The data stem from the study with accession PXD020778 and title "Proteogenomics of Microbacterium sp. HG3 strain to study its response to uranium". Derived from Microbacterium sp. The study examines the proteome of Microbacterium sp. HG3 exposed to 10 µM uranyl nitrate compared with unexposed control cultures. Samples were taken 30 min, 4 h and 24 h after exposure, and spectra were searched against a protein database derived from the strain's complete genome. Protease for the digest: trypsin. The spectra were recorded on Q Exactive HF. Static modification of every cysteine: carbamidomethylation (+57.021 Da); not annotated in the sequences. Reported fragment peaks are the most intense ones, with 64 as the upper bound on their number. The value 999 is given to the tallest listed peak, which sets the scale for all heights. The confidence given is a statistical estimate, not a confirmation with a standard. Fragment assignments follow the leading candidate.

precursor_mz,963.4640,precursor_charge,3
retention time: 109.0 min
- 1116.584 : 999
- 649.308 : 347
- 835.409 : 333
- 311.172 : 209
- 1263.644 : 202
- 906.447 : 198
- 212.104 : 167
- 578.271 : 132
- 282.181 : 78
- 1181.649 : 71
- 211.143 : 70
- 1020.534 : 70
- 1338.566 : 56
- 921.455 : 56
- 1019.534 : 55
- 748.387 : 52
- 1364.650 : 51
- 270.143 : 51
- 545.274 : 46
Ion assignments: 578.27 (y5), 649.31 (y6), 835.41 (y8), 906.45 (y9), 1019.53 (y10), 1116.58 (y11), 1263.64 (y12), 270.14 (b3-H2O), 211.14 (internal PL), 212.10 (internal PN), 282.18 (internal PLA), 311.17 (internal VPN), 545.27 (internal PNVYA), 1020.53 (y10 M+1)
Assignment: TSVPNVYAVGDCTNFFPLASVASMQGR
How sure: 0.90
Other possibilities: -
PTMs: only the fixed ones; Formula: C126H194N34O40S2; Monoisotopic mass: 2887.3633 Da; Precursor error: +2.4 ppm; Matched intensity: 91%; Cleavages seen: 7 of 26; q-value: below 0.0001; Residues the ladder does not order: T1-F15, S20-V21, S23-R27